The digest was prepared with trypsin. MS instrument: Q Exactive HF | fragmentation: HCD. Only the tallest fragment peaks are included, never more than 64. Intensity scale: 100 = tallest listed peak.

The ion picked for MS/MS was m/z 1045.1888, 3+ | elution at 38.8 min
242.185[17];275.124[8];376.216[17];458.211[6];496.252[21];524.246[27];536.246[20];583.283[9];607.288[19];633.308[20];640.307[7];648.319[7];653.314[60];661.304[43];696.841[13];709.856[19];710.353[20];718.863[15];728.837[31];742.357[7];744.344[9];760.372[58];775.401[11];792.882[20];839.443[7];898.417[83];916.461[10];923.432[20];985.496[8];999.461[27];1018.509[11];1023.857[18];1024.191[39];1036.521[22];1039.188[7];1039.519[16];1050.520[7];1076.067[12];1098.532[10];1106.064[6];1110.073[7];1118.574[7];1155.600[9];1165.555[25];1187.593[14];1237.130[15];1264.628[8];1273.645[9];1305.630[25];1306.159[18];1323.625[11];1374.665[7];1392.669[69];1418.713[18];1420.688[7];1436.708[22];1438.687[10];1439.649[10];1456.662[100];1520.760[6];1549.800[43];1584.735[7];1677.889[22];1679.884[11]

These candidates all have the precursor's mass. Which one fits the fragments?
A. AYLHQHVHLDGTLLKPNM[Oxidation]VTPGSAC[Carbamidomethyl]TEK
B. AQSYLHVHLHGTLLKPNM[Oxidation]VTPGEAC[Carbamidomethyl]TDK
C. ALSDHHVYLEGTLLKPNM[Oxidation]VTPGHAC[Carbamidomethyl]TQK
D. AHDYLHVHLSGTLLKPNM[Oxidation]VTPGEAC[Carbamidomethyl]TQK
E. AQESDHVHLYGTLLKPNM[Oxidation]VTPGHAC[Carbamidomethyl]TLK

C. Counting the matched b and y ions gives 0 for A, 2 for B, 30 for C, 3 for D and 0 for E.

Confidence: 99%
Assigned peaks: {"y3": 376.216, "y4": 536.246, "y5": 607.288, "y6": 744.344, "y8": 898.417, "y9": 999.461, "y10": 1098.532, "y13": 1456.662, "y13++": 728.837, "y14": 1584.735, "y14++": 792.882, "y20++": 1106.064, "y21++": 1187.593, "y22++": 1237.130, "b5": 524.246, "b6": 661.304, "b7": 760.372, "b8": 923.432, "b9": 1036.521, "b10": 1165.555, "b10++": 583.283, "b12": 1323.625, "b13": 1436.708, "b13++": 718.863, "b14": 1549.800, "b14++": 775.401, "b15": 1677.889, "b15++": 839.443, "b18++": 1018.509, "b20++": 1118.574, "y13-CH4SO": 1392.669, "y13-NH3": 1439.649, "y14-CH4SO": 1520.760, "y21-CH4SO++": 1155.600, "b7-H2O": 742.357, "b12-H2O": 1305.630, "b12-H2O++": 653.314, "b13-H2O": 1418.713, "b13-H2O++": 709.856, "b20-NH3++": 1110.073, "a5": 496.252, "a6": 633.308, "parent-CH4SO+++": 1023.857, "parent-H2O+++": 1039.188, "parent-NH3+++": 1039.519, "int(LK)": 242.185, "int(HH)": 275.124, "b13-H2O++ isotope": 710.353, "parent-CH4SO+++ isotope": 1024.191}